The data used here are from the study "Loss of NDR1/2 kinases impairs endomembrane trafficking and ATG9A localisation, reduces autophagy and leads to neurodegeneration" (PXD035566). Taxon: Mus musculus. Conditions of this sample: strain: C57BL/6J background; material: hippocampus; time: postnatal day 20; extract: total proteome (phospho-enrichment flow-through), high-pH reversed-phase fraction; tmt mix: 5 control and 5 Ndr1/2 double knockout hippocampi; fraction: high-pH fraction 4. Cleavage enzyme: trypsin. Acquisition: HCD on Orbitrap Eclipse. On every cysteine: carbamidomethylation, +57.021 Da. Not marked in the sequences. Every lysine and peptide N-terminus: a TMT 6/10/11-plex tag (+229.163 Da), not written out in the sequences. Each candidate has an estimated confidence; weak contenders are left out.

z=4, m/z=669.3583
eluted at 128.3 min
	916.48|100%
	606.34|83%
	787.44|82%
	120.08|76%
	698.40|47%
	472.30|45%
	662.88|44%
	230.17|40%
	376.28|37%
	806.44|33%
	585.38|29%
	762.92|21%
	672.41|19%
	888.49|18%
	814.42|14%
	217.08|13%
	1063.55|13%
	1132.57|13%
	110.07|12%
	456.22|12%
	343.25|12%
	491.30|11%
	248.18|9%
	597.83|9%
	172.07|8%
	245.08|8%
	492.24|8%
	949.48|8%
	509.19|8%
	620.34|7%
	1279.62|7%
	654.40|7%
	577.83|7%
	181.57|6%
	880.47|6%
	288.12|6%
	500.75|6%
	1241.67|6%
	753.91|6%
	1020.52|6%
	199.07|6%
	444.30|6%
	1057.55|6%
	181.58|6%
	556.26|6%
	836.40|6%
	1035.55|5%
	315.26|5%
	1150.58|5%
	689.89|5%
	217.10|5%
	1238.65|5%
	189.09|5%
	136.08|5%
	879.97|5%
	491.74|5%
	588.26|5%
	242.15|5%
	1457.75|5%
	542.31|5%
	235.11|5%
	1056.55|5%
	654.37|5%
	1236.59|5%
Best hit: LEISDEFSEAIGALRGHEDK (firm)
Chemical formula: C111[13C]8H190N28[15N]2O39
Precursor mass error: +0.9 ppm
Backbone bonds with an ion: 17 of 19
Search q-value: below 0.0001
Source protein: EH domain-containing protein 2 (Ehd2, Q8BH64)
Position in protein: 194-213
Labelled peaks:
* 110.07 = imm H
* 120.08 = imm F
* 189.09 = internal SE-CO
* 199.07 = internal SE-H2O
* 217.08 = internal SE
* 217.10 = internal FS-H2O
* 230.17 = tag ion
* 235.11 = internal FS
* 242.15 = internal AIG
* 245.08 = internal DE
* 288.12 = internal SEA
* 315.26 = a_1
* 343.25 = b_1
* 376.28 = y_1
* 444.30 = a_2
* 472.30 = b_2
* 491.30 = y_2
* 542.31 = y_7++
* 577.83 = y_8++
* 585.38 = b_3
* 597.83 = y_9-NH3++
* 606.34 = y_9++
* 620.34 = y_3
* 654.37 = y_10-NH3++
* 654.40 = b_4-H2O
* 662.88 = y_10++
* 672.41 = b_4
* 689.89 = y_11-NH3++
* 698.40 = y_11++
* 753.91 = y_12-H2O++
* 762.92 = y_12++
* 787.44 = b_5
* 806.44 = y_13++
* 814.42 = y_5
* 879.97 = y_14++
* 880.47 = y_14++ isotope
* 888.49 = a_6
* 916.48 = b_6
* 1035.55 = a_7
* 1063.55 = b_7
* 1132.57 = b_8-H2O
* 1150.58 = b_8
* 1279.62 = b_9